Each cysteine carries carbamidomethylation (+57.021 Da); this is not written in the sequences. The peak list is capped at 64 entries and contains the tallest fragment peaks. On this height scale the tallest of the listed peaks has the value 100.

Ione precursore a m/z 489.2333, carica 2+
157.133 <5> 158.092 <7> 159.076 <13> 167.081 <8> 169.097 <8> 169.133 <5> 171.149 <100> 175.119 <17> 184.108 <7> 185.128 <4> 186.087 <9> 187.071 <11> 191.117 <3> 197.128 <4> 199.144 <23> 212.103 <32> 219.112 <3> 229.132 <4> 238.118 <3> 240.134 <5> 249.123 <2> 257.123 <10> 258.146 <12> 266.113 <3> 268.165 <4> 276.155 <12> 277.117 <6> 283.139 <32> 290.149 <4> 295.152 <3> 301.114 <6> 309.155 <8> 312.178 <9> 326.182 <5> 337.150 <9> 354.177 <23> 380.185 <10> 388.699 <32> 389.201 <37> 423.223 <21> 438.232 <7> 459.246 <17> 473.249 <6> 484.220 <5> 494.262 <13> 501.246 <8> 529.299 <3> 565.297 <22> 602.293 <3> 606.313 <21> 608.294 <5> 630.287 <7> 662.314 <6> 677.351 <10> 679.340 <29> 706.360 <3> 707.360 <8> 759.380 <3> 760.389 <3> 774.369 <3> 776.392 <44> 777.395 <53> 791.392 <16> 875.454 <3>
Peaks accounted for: 175.119 is y1+ +R; 312.178 is y2+ +H; 459.246 is y3+ +F; 606.313 is y4+ +F; 677.351 is y5+ +A; 791.392 is y6+ +N; 187.071 is b2+ +GE; 301.114 is b3+ +N; 158.092 is y1-NH3+; 295.152 is y2-NH3+; 774.369 is y6-NH3+; 159.076 is a2+
Plausible peptides:
#1 GENAFFHR (almost certain)
Modified residues: none
Error: +0.5 ppm
Matched intensity: 16%
Cleavages seen: 6 of 7
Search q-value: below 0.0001
Species: Ruegeria pomeroyi
Residues the ladder does not order: G1-E2
Apparently also in the isolation window: VVPNAAFEK, charge 2, m/z 487.77; its peaks: 199.144 is b2+; 276.155 is y2+; 423.223 is y3+; 494.262 is y4+; 565.297 is y5+; 679.340 is y6+; 776.392 is y7+

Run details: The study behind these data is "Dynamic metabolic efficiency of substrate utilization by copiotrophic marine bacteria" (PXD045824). Organisms in this study: Alteromonas macleodii and Ruegeria pomeroyi DSS-3. Sample details: strain: DSS-3; material: cells; medium: acetate. The digest was prepared with trypsin. MS used: Orbitrap Fusion.